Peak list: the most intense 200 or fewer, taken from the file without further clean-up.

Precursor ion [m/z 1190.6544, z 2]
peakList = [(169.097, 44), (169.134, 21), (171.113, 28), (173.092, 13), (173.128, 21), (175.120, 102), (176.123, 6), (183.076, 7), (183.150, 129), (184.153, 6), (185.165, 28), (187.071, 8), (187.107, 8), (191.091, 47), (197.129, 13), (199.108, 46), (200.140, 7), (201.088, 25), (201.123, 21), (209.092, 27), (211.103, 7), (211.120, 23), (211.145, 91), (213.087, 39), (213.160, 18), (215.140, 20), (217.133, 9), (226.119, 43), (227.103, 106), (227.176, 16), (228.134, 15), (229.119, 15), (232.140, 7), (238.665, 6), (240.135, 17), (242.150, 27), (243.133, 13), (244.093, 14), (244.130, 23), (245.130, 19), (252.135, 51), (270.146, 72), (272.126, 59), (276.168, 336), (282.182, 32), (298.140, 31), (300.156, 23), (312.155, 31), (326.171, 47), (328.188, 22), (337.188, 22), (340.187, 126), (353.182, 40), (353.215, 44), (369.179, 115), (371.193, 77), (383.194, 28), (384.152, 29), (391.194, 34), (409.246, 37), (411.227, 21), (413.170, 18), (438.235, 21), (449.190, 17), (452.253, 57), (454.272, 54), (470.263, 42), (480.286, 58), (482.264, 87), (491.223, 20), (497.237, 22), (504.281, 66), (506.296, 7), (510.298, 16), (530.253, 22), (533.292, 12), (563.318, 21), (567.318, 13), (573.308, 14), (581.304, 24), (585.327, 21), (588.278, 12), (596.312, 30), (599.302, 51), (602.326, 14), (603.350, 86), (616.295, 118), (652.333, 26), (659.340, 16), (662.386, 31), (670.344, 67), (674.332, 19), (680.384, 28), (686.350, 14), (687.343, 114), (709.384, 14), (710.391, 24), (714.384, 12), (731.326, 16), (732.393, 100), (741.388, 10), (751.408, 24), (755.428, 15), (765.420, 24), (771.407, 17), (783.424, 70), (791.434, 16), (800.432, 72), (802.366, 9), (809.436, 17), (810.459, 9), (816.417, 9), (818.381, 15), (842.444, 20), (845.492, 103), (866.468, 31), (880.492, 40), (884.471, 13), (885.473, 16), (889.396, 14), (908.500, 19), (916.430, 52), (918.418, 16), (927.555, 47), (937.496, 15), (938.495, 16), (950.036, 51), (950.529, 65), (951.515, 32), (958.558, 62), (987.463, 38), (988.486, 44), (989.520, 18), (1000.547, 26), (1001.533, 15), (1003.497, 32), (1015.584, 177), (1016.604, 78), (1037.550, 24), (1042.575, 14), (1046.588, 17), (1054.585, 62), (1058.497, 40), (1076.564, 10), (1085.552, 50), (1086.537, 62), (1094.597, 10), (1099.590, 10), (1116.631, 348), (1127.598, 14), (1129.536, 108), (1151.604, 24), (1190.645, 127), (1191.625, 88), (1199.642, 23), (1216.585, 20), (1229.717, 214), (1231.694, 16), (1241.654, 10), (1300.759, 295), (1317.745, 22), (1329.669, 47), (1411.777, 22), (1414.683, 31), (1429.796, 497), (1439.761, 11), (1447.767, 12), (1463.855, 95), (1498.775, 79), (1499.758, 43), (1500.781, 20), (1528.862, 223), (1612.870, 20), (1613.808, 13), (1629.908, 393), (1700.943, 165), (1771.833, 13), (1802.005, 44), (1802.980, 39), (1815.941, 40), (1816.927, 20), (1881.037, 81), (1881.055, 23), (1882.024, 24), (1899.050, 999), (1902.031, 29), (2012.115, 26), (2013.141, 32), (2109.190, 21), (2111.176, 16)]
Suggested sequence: AAEPLPTATVEALTGLLEVLDTR (0.99)
PTMs: none; Precursor error: +1.9 ppm; Cleavages seen: 19 of 22; Stretches of unproven order: A1-E3
Annotated peaks: 175.120 (y1), 276.168 (y2), 391.194 (y3), 504.281 (y4), 603.350 (y5), 732.393 (y6), 958.558 (y8), 1015.584 (y9), 1116.631 (y10), 1229.717 (y11), 1300.759 (y12), 1429.796 (y13), 1528.862 (y14), 1629.908 (y15), 1700.943 (y16), 1802.005 (y17), 1899.050 (y18), 950.036 (y18++), 2012.115 (y19), 2109.190 (y20), 272.126 (b3), 369.179 (b4), 482.264 (b5), 751.408 (b8), 951.515 (b10), 1151.604 (b12), 714.384 (y6-H2O), 1099.590 (y10-NH3), 1411.777 (y13-H2O), 1612.870 (y15-NH3), 1881.037 (y18-H2O), 1046.588 (y20-NH3++), 244.130 (a3), 454.272 (a5), 171.113 (int(GL)), 173.092 (int(TA)), 173.128 (int(TV-CO)), 183.076 (int(AE-H2O)), 183.150 (int(PL-CO)), 185.165 (int(VL-CO)), 197.129 (int(LT-H2O)), 199.108 (int(PT)), 201.088 (int(AE)), 201.123 (int(TV)), 209.092 (int(EP-H2O)), 211.145 (int(PL)), 213.160 (int(VL)), 215.140 (int(LT)), 227.103 (int(EP)), 227.176 (int(LL)), 229.119 (int(VE)), 243.133 (int(LE)), 252.135 (int(PTA-H2O)), 270.146 (int(PTA)), 298.140 (int(AEP)), 300.156 (int(VEA)), 328.188 (int(VLD)), 340.187 (int(EPL)), 371.193 (int(PTAT)), 409.246 (int(PLPT)), 411.227 (int(AEPL)), 470.263 (int(PTATV)), 480.286 (int(PLPTA)), 599.302 (int(PTATVE)), 176.123 (y1 isotope), 184.153 (int(PL-CO) isotope), 950.529 (y18++ isotope)

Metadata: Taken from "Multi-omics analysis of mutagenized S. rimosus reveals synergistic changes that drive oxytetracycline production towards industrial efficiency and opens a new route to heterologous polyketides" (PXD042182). This sample is of Streptomyces rimosus subsp. rimosus origin. Sample conditions: material: cells. The enzyme used for digestion was trypsin. Instrument = Q Exactive HF. The software merged each recognised isotope cluster into one peak at charge 1.